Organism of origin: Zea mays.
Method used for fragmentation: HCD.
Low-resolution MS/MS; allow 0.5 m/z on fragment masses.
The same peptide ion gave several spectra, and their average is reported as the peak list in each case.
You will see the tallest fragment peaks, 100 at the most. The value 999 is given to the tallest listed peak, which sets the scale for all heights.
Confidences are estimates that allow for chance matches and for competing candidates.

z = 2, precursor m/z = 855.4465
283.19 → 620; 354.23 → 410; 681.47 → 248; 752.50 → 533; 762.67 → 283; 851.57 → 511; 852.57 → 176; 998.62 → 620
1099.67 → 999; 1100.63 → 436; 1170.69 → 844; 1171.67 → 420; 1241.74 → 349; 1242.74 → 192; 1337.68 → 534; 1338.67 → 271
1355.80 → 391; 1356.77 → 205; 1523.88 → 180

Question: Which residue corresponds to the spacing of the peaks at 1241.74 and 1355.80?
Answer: They sit 114.06 apart, and that matches asparagine (N) (residue mass 114.04).

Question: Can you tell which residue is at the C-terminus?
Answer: Arginine, symbol R.

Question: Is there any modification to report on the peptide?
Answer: The answer is no.

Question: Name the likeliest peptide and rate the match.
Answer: SVPANAATFVAYEITR
Certainty: 99%

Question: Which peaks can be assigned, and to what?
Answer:
y9: 1099.67
y10: 1170.69
y8: 998.62
y6: 752.50
y7: 851.57
y9+i: 1100.63
y10+i: 1171.67
y12: 1355.80
y11: 1241.74
y14(2+): 762.67
y5: 681.47
y12+i: 1356.77
y11+i: 1242.74
y14: 1523.88
y7+i: 852.57

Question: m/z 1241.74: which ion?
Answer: m/z 1241.74 is labelled y11, which refers to the last 11 residues (AATFVAYEITR), charge 1+.

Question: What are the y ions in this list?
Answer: y5, y6, y7, y8, y9, y10, y11, y12 and y14.

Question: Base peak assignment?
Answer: The annotation at m/z 1099.67 is y9, which stands for the last 9 residues (TFVAYEITR), charge 1+.